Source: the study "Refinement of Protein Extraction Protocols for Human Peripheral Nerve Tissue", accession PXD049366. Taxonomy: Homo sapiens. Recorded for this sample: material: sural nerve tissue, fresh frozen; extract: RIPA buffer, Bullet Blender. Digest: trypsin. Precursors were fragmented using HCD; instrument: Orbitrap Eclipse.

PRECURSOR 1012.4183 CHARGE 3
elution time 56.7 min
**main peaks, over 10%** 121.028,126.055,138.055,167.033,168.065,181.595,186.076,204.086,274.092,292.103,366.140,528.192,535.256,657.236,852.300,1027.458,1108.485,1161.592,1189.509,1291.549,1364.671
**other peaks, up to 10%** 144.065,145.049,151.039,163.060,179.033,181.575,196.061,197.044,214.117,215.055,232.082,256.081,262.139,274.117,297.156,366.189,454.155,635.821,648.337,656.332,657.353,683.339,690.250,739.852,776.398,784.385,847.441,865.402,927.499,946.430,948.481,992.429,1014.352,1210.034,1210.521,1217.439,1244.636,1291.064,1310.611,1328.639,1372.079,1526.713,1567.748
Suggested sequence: N[Glycan:HexNAc3Hex6NeuAc1]VTAQIC[Carbamidomethyl]IDK with an M+1 precursor (0.90)
Modified residues: an N-glycan of composition HexNAc3Hex6NeuAc1 on N1 and carbamidomethylation on C7
Elemental formula: C119H200N18O70S
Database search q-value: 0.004
Protein's organism: Homo sapiens
Neutral mass: 3034.233 Da (M+1 peak)
Residues the ladder does not order: N1-V2, C7-I8, D9-K10
Annotated peaks:
HexNAc fragment	138.055
HexNAc fragment	144.065
HexNAc-2H2O	168.065
HexNAc-H2O	186.076
HexNAc	204.086
b2	214.117
y2	262.139
NeuAc-H2O	274.092
NeuAc	292.103
b3-H2O	297.156
HexHexNAc	366.140
Hex2HexNAc	528.192
y4	535.256
y5	648.337
HexHexNAcNeuAc	657.236
y6	776.398
Y2++	784.385
y7	847.441
Y3++	865.402
Y4++	946.430
y8	948.481
Y5++	1027.458
Y0	1161.592
Y1	1364.671
Y2	1567.748